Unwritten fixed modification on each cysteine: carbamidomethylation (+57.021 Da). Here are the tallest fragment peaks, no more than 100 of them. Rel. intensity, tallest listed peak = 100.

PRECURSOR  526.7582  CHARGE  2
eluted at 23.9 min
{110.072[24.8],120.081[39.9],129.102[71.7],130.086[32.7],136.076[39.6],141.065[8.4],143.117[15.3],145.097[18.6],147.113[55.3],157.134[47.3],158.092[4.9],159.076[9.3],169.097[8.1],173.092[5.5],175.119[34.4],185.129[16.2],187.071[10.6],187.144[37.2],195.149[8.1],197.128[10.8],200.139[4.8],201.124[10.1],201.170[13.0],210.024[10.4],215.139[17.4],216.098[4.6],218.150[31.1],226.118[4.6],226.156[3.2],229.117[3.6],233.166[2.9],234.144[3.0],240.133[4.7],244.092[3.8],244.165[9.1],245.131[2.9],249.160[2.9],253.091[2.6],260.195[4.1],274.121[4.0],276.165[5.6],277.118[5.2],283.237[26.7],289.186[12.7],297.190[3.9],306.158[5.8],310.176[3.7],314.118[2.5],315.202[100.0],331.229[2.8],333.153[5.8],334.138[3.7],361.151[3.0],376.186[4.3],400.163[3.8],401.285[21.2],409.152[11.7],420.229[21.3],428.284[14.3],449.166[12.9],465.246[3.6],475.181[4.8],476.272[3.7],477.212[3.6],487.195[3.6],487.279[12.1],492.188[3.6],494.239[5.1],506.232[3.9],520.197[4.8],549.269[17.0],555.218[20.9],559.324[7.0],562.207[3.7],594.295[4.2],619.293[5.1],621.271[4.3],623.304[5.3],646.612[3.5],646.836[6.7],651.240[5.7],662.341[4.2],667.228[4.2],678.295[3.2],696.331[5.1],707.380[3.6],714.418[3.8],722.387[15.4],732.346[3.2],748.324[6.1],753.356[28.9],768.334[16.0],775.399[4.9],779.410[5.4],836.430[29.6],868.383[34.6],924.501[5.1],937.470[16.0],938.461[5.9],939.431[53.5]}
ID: IADGFEMAAK
Est. probability: 0.99
Mass error: +1.0 ppm | Share of listed intensity explained: 39% | Cleavages seen: 9 of 9 | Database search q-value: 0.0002 | Neutral mass: 1051.502 Da
Fragment matches: y1-H2O = 129.10, y1 = 147.11, y9 = 939.43, a2 = 157.13, imm(F) = 120.08, y8 = 868.38, y1-NH3 = 130.09, y2 = 218.15, y7 = 753.36, y4 = 420.23, y5 = 549.27, b2 = 185.13, int(DGFE) = 449.17, y3 = 289.19, y2-NH3 = 201.12, y6 = 696.33, y2-H2O = 200.14, int(MAA) = 274.12, int(ADG) = 244.09, int(GFE) = 334.14
Likely co-fragmented peptide: ITGGYMLPAK [z=2] - b2 = 215.14, y3 = 315.20, y4 = 428.28, y5 = 559.32, y6 = 722.39, y7 = 779.41, y8 = 836.43

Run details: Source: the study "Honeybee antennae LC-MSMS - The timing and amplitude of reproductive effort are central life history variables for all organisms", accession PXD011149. Species: Apis mellifera. Digest: trypsin. Instrument used: Q Exactive.